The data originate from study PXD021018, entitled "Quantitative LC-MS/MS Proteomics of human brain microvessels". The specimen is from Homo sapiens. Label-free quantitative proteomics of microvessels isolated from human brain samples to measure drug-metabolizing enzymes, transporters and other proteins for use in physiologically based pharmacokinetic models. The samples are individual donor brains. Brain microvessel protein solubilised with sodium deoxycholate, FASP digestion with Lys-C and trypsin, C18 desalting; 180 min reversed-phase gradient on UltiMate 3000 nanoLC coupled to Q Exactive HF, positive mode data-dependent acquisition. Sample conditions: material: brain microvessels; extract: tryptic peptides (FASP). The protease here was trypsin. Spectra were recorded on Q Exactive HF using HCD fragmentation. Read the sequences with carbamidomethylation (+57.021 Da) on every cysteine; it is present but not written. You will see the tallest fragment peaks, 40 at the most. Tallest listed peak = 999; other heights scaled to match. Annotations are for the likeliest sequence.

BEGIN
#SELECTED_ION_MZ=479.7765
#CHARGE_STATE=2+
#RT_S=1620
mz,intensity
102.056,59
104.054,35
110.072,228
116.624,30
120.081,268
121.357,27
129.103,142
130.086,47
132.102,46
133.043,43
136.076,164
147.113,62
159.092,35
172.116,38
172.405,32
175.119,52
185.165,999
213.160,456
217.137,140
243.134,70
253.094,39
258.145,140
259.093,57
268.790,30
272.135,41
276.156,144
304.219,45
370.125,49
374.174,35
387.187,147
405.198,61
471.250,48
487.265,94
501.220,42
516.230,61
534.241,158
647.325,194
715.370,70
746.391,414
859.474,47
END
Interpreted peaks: 147.11: y1 +K; 276.16: y2 +E; 405.20: y3 +E; 534.24: y4 +E; 647.33: y5 +I; 746.39: y6 +V; 859.47: y7 +I; 213.16: b2 +VI; 129.10: y1-H2O; 130.09: y1-NH3; 258.15: y2-H2O; 387.19: y3-H2O; 516.23: y4-H2O; 185.17: a2; 243.13: int IE; 259.09: int EE; 501.22: int IEEE; 102.06: imm(E)
Ranked matches: {"VIVIEEEK": "high"}
Formula: C43H75N9O15
Monoisotopic mass: 957.5383 Da
Bond coverage: 7 of 7
Protein match: Probable ATP-dependent RNA helicase DDX46 (DDX46, Q7L014)
Location: 597-604
Neutral mass: 957.538 Da
Order not shown by the fragments: none